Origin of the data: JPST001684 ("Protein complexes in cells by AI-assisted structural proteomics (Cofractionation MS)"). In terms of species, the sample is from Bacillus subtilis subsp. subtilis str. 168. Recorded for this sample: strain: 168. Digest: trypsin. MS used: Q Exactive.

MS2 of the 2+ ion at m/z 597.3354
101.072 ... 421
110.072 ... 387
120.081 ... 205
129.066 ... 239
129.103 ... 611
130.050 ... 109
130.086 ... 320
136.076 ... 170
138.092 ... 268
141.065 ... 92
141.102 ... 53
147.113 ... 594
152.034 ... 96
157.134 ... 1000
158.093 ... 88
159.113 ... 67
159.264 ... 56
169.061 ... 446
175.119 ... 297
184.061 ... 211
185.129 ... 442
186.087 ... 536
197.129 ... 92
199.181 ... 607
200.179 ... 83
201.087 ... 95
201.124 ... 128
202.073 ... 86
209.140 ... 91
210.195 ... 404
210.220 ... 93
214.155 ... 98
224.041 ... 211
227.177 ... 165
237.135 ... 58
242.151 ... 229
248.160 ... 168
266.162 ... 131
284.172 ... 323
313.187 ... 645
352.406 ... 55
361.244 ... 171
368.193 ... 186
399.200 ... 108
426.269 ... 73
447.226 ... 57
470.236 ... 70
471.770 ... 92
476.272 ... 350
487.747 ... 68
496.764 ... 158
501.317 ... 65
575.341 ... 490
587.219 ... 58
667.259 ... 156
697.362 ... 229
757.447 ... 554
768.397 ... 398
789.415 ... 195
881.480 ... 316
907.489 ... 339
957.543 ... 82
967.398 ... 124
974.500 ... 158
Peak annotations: y1 147.11 | y2 284.17 | y3 399.20 | y6 697.36 | y7 768.40 | y8 881.48 | b2 185.13 | b3 313.19 | b4 426.27 | y1-H2O 129.10 | y1-NH3 130.09 | y2-H2O 266.16 | y9-NH3++ 496.76 | a2 157.13 | LAG internal 242.15 | Imm-Q 101.07 | Imm-H 110.07
Likeliest peptide: AIQLAGQIDHK
Confidence: secure
Mods: none | Calculated monoisotopic mass: 1192.6564 Da | Mass error: -0.1 ppm | Bond coverage: 7 of 10 | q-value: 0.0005 | Residues whose order the peaks leave open: A1-I2, G6-I8